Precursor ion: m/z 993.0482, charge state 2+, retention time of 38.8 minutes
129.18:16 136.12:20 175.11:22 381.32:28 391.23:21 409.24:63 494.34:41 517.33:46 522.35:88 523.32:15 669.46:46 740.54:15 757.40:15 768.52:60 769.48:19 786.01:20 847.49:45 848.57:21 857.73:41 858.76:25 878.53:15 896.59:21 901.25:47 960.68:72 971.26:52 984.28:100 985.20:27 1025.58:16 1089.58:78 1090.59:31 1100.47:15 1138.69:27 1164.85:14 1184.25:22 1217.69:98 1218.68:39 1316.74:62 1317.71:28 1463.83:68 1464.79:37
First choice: LASHIFVKEISQDSLAAR
Conf.: very high
Modified residues: none
Formula: C88H145N25O27
Monoisotopic mass: 1984.0742 Da
Organism: Mus musculus
Neutral mass: 1984.082 Da
Labelled peaks: y1 = 175.11, a4 = 381.32, b4-H2O = 391.23, b4 = 409.24, a5 = 494.34, y5 = 517.33, b5 = 522.35, b5 iso1 = 523.32, b6 = 669.46, a7 = 740.54, b7 = 768.52, b7 iso1 = 769.48, y8 = 847.49, y8 iso1 = 848.57, y15++ = 857.73, b8-H2O = 878.53, b8 = 896.59, y16++ = 901.25, y9 = 960.68, p-H2O++ = 984.28, b9 = 1025.58, y10 = 1089.58, y10 iso1 = 1090.59, b10 = 1138.69, y11 = 1217.69, y11 iso1 = 1218.68, y12 = 1316.74, y12 iso1 = 1317.71, y13 = 1463.83, y13 iso1 = 1464.79

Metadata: Sample: Mus musculus. Sample conditions: strain: TX1072 female embryonic stem cell line or derived clone; material: embryonic stem cell nuclear extract; extract: anti-FLAG immunoprecipitation, on-bead digest. Cleaved with trypsin. Spectra were acquired by HCD fragmentation; the instrument was Orbitrap Fusion. Fragment tolerance: 0.5 m/z.